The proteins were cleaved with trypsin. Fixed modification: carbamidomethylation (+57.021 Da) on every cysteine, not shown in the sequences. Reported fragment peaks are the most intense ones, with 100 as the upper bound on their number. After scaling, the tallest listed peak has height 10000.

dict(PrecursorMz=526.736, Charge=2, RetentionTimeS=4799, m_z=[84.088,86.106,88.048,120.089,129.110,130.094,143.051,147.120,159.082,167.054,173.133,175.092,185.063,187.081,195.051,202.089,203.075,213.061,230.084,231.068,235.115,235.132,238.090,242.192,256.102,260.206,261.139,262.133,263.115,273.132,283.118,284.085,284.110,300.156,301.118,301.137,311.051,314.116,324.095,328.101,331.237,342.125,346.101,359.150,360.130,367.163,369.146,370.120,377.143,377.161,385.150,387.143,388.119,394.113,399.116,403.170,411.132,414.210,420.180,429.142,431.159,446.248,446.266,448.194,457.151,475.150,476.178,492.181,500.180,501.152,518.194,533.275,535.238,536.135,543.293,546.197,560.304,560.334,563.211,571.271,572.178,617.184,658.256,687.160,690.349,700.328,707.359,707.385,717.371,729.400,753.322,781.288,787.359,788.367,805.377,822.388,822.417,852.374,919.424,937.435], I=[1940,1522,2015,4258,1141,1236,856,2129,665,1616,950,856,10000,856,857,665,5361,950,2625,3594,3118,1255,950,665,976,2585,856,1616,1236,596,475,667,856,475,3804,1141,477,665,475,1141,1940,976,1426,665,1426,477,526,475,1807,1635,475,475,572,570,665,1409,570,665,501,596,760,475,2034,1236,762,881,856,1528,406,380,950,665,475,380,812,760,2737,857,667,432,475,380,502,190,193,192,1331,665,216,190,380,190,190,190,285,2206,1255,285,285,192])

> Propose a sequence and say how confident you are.
DDDFNDALK
Reliability: very high

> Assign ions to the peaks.
147.120 y1, 203.075 a2, 213.061 b2-H2O, 231.068 b2, 242.192 y2-H2O, 260.206 y2, 331.237 y3, 346.101 b3, 446.266 y4, 475.150 b4-H2O, 543.293 y5-NH3, 560.304 y5, 690.349 y6-NH3, 707.385 y6, 805.377 y7-NH3, 822.388 y7, 919.424 y8-H2O, 937.435 y8

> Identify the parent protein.
Threonine synthase (EGW01_07355, A0A3N5CWP6, Helicobacter pylori), residues 204 to 212.

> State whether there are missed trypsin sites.
The peptide contains none.

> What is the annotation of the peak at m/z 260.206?
What appears at m/z 260.206 is y2, namely the last 2 residues (LK), charge 1+.